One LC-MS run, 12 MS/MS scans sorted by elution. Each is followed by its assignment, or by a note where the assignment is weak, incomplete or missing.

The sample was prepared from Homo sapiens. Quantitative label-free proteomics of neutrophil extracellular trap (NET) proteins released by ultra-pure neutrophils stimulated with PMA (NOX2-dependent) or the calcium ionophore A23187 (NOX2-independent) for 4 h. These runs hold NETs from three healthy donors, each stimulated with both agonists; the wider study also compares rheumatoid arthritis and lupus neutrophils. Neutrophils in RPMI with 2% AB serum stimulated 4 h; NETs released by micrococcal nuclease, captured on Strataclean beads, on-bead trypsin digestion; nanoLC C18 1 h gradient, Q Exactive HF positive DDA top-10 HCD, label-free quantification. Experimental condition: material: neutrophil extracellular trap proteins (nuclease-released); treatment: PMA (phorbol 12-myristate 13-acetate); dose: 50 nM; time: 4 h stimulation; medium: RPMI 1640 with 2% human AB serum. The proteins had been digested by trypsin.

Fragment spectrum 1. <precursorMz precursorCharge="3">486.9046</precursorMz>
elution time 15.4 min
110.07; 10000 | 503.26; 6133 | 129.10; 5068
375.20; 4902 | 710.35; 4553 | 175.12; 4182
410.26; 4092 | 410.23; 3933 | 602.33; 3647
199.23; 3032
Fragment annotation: y1 +R 175.12 | y3 +AE 375.20 | y4 +Q 503.26 | y5 +V 602.33 | b7 710.35 | imm(H) 110.07
Proposed sequence: ILHSGSDM(+15.99)VQAER, strong, 90%

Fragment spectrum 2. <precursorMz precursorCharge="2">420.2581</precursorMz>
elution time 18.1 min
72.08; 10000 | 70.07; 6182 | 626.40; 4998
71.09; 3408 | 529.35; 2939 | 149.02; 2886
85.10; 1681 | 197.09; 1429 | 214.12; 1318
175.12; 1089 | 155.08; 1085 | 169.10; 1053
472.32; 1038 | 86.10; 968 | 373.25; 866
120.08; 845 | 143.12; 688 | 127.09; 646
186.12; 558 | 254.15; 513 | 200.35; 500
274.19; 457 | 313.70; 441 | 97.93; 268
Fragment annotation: y1 +R 175.12 | y2 +V 274.19 | y3 +V 373.25 | y4 +V 472.32 | y5 +G 529.35 | y6 +P 626.40 | y6(2+) 313.70 | b2 +VN 214.12 | b2-17 197.09 | a2 186.12 | internal-PG-28 127.09 | internal-PG 155.08 | internal-PGV 254.15 | imm(P) 70.07 | imm(V) 72.08
Proposed sequence: VNPGVVVR, very strong, 99%

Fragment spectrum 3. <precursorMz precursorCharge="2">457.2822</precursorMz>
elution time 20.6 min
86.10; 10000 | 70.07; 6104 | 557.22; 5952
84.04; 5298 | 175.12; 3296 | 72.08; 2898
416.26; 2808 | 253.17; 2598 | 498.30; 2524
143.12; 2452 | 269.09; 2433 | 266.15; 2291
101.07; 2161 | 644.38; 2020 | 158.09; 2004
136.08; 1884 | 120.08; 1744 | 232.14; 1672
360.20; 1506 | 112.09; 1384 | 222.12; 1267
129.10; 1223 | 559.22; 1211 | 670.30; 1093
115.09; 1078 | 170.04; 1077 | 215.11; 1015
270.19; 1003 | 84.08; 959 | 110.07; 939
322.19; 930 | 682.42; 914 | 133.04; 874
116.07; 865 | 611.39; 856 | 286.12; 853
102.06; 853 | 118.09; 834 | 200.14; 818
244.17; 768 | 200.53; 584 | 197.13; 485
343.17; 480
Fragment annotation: y1 +R 175.12 | y2 +G 232.14 | y4 +LA 416.26 | y5(2+) +D 266.15 | y6 +L 644.38 | b2 +LR 270.19 | b4 +LD 498.30 | b5 +L 611.39 | b6 +A 682.42 | y1-17 158.09 | y2-17 215.11 | b2-17 253.17 | imm(L/I) 86.10 | imm(R-17) 112.09
Proposed sequence: LRLDLAGR, very strong, 99%

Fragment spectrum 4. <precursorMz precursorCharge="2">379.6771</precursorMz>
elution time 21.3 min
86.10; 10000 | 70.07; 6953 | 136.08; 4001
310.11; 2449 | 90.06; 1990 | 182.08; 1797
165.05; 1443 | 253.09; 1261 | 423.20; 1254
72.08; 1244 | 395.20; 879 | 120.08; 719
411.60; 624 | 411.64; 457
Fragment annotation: y1 +Y 182.08 | b2 +DH 253.09 | b3 +G 310.11 | b4 +L 423.20 | a4 395.20 | imm(P) 70.07 | imm(L/I) 86.10 | imm(Y) 136.08
Proposed sequence: DHGLPGY, strong, 95%

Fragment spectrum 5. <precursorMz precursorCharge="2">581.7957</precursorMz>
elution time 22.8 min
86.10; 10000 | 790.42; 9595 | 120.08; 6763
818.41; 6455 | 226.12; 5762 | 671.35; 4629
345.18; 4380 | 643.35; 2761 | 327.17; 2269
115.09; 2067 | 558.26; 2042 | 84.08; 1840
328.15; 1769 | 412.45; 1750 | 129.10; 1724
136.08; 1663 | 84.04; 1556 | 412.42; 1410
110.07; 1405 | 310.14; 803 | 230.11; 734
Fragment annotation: y3 +PQT 345.18 | b5 558.26 | b6 +L 671.35 | b7 +F 818.41 | y2-18 230.11 | y3-18 327.17 | y3-17 328.15 | a6 643.35 | a7 790.42 | internal-PQ 226.12 | imm(Q-17) 84.04 | imm(L/I) 86.10 | imm(F) 120.08
Proposed sequence: RDTANLFPQT, strong, 90%

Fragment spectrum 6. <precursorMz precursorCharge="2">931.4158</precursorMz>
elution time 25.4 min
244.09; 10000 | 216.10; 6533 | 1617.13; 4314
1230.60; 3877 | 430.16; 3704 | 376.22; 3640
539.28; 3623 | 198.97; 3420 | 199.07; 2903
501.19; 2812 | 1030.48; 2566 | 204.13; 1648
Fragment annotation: y2 +GK 204.13 | y4 +TA 376.22 | y5 +Y 539.28 | y10 1030.48 | y12 +SL 1230.60 | b2 +(+57.02)-GE 244.09 | b4 +AD 430.16 | b5 +A 501.19 | a2 216.10
Proposed sequence: (+57.02)-GEADAMSLDGGYVYTAGK, very weak, 35%

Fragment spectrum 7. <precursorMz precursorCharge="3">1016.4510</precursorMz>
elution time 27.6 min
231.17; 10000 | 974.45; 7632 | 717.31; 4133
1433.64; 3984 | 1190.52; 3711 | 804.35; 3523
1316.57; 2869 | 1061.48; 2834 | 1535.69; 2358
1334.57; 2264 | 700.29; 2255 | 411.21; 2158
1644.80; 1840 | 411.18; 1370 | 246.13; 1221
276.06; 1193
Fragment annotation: y2 +LV 231.17 | b5 717.31 | b6 +S 804.35 | b8 +GL 974.45 | b9 +S 1061.48 | b10 +E 1190.52 | b12 +GS 1334.57 | b13 +V 1433.64 | b5-17 700.29 | b12-18 1316.57 | internal-DC(+57.02) 276.06
Proposed sequence: KC(+57.02)NQWSGLSEGSVTC(+57.02)SSASTTEDC(+57.02)IALV, strong, 90%

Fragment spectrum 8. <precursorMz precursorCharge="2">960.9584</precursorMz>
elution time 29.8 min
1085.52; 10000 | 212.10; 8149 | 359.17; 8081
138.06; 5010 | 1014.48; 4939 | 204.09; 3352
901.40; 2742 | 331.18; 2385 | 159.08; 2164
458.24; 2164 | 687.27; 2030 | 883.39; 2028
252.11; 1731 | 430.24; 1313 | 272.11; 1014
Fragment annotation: b3 +GGH 252.11 | b7 687.27 | b9 +TL 901.40 | b10 +I 1014.48 | b11 +A 1085.52 | b9-18 883.39 | internal-SA 159.08 | internal-PN 212.10 | internal-PNF 359.17 | internal-PNFV 458.24
Proposed sequence: GGHFC(+57.02)GATLIAPNFVMSAA, strong, 90%

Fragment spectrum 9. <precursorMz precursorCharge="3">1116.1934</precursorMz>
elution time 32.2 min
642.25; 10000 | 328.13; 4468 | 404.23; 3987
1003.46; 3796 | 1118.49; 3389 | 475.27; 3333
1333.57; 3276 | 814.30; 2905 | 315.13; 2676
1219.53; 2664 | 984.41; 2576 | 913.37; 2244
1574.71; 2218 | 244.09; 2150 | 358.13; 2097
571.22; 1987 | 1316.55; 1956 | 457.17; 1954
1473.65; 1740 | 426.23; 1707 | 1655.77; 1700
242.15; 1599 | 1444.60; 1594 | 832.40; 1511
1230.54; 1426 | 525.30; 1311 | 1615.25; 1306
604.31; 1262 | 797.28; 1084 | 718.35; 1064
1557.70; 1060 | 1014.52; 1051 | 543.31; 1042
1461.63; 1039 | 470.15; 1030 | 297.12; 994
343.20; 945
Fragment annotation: y3 +WAK 404.23 | y4 +A 475.27 | y5 +E 604.31 | y6 +N 718.35 | y7 +N 832.40 | y9 +GN 1003.46 | y10 +D 1118.49 | y11 +T 1219.53 | y12 +N 1333.57 | y13 +Q 1461.63 | y14 +L 1574.71 | b3 +C(+39.99)LA 328.13 | b4 +E 457.17 | b5 +N 571.22 | b6 +A 642.25 | b8 +GD 814.30 | b9 +V 913.37 | b10 +A 984.41 | b12 +FV 1230.54 | b14 +KD 1473.65 | y12-17 1316.55 | y13-17 1444.60 | y14-17 1557.70 | b8-17 797.28 | b16-18 1655.77 | internal-LQ 242.15 | internal-EN 244.09 | internal-AEN-18 297.12 | internal-AEN 315.13 | internal-VKD 343.20 | internal-NNE 358.13
Proposed sequence: C(+39.99)LAENAGDVAFVKDVTVLQNTDGNNNEAWAK, moderate, 70%

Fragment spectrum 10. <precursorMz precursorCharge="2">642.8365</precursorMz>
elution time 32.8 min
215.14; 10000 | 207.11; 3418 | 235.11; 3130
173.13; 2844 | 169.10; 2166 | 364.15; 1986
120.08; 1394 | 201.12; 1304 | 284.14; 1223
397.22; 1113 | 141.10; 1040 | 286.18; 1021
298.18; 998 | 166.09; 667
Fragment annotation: y2 +PV 215.14 | y3 +A 286.18 | b2 +SL 201.12 | b3 +P 298.18 | a2 173.13 | internal-PA-28 141.10 | internal-PA 169.10 | internal-PW 284.14 | internal-PWL 397.22
Proposed sequence: SLPAPWLSM(+15.99)APV, moderate, 70%

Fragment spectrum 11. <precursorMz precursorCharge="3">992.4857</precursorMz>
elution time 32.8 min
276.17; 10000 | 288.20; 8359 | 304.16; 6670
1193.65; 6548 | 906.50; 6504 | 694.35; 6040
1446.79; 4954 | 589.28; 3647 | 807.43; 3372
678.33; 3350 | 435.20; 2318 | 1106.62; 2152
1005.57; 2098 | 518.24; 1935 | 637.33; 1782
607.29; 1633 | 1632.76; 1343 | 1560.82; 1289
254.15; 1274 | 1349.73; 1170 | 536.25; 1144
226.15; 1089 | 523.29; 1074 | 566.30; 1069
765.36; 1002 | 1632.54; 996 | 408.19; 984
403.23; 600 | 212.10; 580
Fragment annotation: y2 +LR 288.20 | y3 +D 403.23 | y4 +Y 566.30 | y5 +A 637.33 | y6 +G 694.35 | y7 +L 807.43 | y8 +V 906.50 | y9 +V 1005.57 | y10 +T 1106.62 | y11 +S 1193.65 | y13 +GV 1349.73 | y14 +P 1446.79 | y15 +N 1560.82 | b2 +(+57.02)-FV 304.16 | b3 +M 435.20 | b4 +T 536.25 | b5 +A 607.29 | b6 +A 678.33 | b7 +S 765.36 | b4-18 518.24 | b5-18 589.28 | a2 276.17 | internal-NP 212.10 | internal-PGV 254.15
Proposed sequence: (+57.02)-FVMTAASC(+57.02)FQSQNPGVSTVVLGAYDLR, moderate, 75%

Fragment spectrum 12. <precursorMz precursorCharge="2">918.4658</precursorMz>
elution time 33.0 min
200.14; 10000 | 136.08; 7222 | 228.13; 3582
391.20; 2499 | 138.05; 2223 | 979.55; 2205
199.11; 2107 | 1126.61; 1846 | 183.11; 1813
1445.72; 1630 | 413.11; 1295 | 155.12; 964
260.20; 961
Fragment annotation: y2 +LK 260.20 | y9 979.55 | y10 +F 1126.61 | y13 +GDF 1445.72 | b2 +NL 228.13 | b3 +Y 391.20 | a2 200.14 | imm(Y) 136.08
Proposed sequence: NLYGDFFTGDAYVILK, strong, 90%